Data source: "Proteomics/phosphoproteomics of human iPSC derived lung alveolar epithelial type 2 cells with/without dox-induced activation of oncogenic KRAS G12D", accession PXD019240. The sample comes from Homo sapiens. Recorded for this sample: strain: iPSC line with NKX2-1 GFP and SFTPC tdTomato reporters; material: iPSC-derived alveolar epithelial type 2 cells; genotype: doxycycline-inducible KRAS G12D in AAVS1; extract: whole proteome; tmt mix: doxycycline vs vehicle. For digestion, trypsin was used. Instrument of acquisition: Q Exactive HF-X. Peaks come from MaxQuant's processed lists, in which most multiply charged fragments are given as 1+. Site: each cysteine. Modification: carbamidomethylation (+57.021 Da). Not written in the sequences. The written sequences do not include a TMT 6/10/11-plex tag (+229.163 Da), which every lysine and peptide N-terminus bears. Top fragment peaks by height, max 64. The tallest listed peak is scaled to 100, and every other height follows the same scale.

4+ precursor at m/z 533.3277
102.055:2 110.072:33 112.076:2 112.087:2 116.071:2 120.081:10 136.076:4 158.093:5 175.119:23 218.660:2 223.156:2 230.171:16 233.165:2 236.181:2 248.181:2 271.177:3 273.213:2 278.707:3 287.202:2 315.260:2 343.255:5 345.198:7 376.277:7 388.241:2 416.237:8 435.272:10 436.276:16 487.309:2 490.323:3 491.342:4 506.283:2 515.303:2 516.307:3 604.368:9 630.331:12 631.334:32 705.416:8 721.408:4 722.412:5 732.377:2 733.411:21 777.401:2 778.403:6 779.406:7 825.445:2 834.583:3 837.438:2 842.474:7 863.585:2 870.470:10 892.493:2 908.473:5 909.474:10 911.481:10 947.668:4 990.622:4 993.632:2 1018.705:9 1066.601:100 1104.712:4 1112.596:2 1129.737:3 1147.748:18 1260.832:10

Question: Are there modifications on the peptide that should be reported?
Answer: Negative.

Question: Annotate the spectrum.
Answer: 376.277 = y1, 834.583 = y3, 947.668 = y4, 1018.705 = y5, 1147.748 = y6, 1260.832 = y7, 343.255 = b1, 490.323 = b2, 604.368 = b3, 733.411 = b4, 870.470 = b5, 1112.596 = b7, 1129.737 = y6-18, 315.260 = a1, 705.416 = a4, 842.474 = a5, 102.055 = Imm-E, 110.072 = Imm-H, 120.081 = Imm-F, 230.171 = cleaved tag

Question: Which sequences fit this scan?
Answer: LFNEHIEALTKK (very high)

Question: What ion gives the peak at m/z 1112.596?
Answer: That's b7 at m/z 1112.596, in other words the first 7 residues (LFNEHIE), charge 1+.

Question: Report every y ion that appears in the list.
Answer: y1, y3, y4, y5, y6 and y7.

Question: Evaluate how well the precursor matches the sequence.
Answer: A theoretical m/z of 533.3277 puts the error at 0.0 ppm.

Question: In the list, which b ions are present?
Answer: b1, b2, b3, b4, b5 and b7.